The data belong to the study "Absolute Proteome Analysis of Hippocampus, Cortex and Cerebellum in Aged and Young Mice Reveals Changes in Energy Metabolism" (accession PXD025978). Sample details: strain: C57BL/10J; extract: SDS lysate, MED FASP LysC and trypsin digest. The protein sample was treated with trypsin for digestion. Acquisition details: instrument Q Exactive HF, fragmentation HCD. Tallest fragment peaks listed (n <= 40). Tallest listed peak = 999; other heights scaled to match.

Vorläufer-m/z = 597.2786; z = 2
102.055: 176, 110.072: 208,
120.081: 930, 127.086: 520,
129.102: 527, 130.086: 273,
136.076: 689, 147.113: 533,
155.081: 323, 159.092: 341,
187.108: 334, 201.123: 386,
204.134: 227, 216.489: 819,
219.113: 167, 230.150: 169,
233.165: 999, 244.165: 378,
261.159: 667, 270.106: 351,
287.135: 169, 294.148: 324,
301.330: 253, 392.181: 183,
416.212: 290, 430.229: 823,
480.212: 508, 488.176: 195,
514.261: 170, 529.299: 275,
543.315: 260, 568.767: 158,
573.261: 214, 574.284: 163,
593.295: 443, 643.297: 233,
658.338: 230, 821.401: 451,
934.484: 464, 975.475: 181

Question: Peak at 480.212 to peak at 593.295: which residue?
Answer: Delta = 113.083; match: leucine or isoleucine (L/I) (residue mass 113.084).

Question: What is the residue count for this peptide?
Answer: 10 residues long.

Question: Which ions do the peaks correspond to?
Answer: 102.06 [E immonium], 127.09 [a2], 129.10 [y1-H2O], 130.09 [y1-NH3], 147.11 [y1], 155.08 [b2], 159.09 [W immonium], 230.15 [y2-CH4SO], 270.11 [b3], 294.15 [y2], 416.21 [y4-CH4SO], 480.21 [y4], 488.18 [b4], 529.30 [y5-CH4SO], 568.77 [y9^2+], 593.30 [y5], 975.48 [y8-CH4SO]

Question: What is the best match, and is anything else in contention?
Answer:
1. GPDW(diox)ILGEM(ox)K - probable

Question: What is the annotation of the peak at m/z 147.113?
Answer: The peak at m/z 147.113 is y1: the last residue (K), charge 1+.